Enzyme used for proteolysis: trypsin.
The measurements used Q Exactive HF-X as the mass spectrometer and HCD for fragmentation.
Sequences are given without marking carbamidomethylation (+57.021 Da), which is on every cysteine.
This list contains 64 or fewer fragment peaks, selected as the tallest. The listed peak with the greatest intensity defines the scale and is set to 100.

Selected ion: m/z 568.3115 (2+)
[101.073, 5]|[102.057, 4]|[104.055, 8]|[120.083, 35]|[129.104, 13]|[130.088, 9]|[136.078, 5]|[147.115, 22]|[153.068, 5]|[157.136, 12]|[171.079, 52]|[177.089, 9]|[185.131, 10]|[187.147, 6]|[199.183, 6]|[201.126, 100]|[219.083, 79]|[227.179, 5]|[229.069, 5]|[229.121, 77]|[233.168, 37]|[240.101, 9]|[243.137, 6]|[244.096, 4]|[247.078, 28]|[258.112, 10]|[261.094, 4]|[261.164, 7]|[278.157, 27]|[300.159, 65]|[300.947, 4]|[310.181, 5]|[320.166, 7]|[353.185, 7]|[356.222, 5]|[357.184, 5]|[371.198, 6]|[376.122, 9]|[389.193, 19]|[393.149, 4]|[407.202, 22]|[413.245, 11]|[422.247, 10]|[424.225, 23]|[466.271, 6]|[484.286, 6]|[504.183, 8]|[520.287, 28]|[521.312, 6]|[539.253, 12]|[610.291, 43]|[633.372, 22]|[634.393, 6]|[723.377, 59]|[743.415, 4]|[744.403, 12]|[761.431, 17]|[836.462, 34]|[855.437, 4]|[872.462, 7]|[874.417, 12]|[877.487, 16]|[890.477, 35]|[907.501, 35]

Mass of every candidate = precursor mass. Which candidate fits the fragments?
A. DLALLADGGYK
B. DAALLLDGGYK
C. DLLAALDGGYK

A. For the b and y ions, the match counts are 11 for A, 6 for B and 8 for C.

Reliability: 99%
Annotated peaks: 129.104 (y1-18) | 130.088 (y1-17) | 136.078 (imm Y) | 147.115 (y1) | 157.136 (LA-28 internal) | 185.131 (LA internal) | 199.183 (LL-28 internal) | 201.126 (a2) | 227.179 (LL internal) | 229.121 (b2) | 244.096 (ADG internal) | 300.159 (b3) | 310.181 (y2) | 353.185 (y7-18^2) | 357.184 (LADG internal) | 393.149 (DGGY internal) | 407.202 (y4-17) | 413.245 (b4) | 424.225 (y4) | 539.253 (y5) | 610.291 (y6) | 723.377 (y7) | 836.462 (y8) | 890.477 (y9-17) | 907.501 (y9)
Further peaks fit a co-eluting peptide: DMEQIIEMK, 2+, precursor 568.78. Ions: 247.078 (b2) | 278.157 (y2) | 376.122 (b3) | 504.183 (b4) | 520.287 (y4) | 633.372 (y5) | 761.431 (y6)